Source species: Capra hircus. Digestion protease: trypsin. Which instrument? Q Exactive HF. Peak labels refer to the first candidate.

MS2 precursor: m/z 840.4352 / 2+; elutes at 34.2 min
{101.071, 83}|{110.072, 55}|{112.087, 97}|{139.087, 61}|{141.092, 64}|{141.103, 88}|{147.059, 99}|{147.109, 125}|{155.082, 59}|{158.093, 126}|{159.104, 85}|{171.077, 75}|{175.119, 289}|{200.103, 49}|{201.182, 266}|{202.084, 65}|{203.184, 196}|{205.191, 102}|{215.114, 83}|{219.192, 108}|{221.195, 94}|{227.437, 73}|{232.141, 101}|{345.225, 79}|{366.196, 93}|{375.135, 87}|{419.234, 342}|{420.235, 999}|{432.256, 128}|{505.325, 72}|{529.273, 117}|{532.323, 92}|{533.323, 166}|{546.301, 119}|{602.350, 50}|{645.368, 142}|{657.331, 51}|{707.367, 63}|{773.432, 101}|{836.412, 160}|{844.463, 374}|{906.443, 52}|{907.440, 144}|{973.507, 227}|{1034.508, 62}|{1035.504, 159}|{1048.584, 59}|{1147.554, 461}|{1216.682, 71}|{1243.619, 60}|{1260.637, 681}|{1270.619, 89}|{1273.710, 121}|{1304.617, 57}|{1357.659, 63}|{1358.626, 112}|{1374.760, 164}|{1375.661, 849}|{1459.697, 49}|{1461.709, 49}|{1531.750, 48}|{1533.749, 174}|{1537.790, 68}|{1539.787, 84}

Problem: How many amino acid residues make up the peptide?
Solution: A total of 12 residues.

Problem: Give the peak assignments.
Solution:
y1	175.119
y2	232.141
y3	345.225
y4	432.256
y5	546.301
y6	645.368
y7	773.432
y8	844.463
y9	973.507
y10	1147.554
y11	1260.637
b1	420.235
b2	533.323
b3	707.367
b4	836.412
b5	907.440
b6	1035.504
y1-NH3	158.093
y2-NH3	215.114
y5-NH3	529.273
y11-NH3	1243.619
a2	505.325
internal AQ	200.103
internal NS	202.084
internal C(pam)EA	375.135
imm(Q)	101.071
imm(R-NH3)	112.087

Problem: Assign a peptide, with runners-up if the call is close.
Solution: (itraq8)-DIC(pam)EAQVNSLGR
Chance of being right: 0.90
Close rivals: none

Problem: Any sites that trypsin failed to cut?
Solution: Missed cleavages: none.

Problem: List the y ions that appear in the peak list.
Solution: y1, y2, y3, y4, y5, y6, y7, y8, y9, y10 and y11.

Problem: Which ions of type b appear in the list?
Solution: b1, b2, b3, b4, b5 and b6.

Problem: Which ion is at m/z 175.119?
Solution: You are looking at y1 at m/z 175.119, which corresponds to the last residue (R), charge 1+.